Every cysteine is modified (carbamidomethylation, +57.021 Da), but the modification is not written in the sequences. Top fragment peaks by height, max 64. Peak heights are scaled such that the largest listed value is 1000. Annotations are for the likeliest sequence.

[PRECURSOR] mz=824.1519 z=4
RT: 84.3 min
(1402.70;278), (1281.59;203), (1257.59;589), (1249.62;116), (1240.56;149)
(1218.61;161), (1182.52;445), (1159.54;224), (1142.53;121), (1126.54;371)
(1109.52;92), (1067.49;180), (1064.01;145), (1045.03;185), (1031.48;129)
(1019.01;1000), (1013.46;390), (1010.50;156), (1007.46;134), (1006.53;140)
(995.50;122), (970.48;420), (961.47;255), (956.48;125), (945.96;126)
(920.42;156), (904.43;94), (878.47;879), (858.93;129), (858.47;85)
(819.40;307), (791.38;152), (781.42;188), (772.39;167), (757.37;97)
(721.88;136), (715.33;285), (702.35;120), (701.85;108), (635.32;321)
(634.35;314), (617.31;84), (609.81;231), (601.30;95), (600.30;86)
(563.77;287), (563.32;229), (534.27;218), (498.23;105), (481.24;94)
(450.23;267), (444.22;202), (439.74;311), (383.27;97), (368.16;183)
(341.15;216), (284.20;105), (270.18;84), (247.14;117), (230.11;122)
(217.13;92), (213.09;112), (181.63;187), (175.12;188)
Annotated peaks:
- 175.12: y1 +R
- 450.23: y4 +STS
- 563.32: y5 +L
- 634.35: y6 +A
- 781.42: y7 +F
- 878.47: y8 +P
- 439.74: y8++
- 1006.53: y9 +Q
- 1218.61: y11 +PD
- 609.81: y11++
- 1402.70: y13 +PS
- 701.85: y13++
- 970.48: y18++
- 1019.01: y19++ +P
- 600.30: b5
- 715.33: b6 +D
- 1013.46: b9 +PSN
- 1126.54: b10 +L
- 563.77: b10++
- 1257.59: b11 +M
- 601.30: y11-NH3++
- 961.47: y18-H2O++
- 1010.50: y19-NH3++
- 498.23: b9-H2O++
- 1109.52: b10-NH3
- 1240.56: b11-NH3
- 213.09: internal-DP
- 230.11: internal-QT
- 341.15: internal-PDQ
- 534.27: internal-PPPNQ
- 635.32: internal-PPPNQT
- 702.35: y13++ isotope
Top candidate: DKENLDPSNLMPPPNQTPSPDQPFALSTSR - near certain, 99%
Formula: C141H221N39O50S
Cleavages seen: 15 of 29
Source protein: Holocytochrome c-type synthase (LOC100763541, G3IDF9)
Residues: 79-108
Species: Cricetulus griseus
Residues whose order the peaks leave open: D1-L5, P7-N9, P13-T17, P18-S19, P20-D21, S27-S29

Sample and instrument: The sample derives from Cricetulus griseus. The sample: strain: CHO-K1GS (non-antibody producing); material: cell pellet; medium: CD FortiCHO with 4 mM L-glutamine; treatment: cycloheximide before harvest; dose: 100 µg/ml for 5 min; time: 96 h (exponential phase). The proteins had been digested by trypsin. Fragmentation by HCD; spectra measured on Orbitrap Eclipse.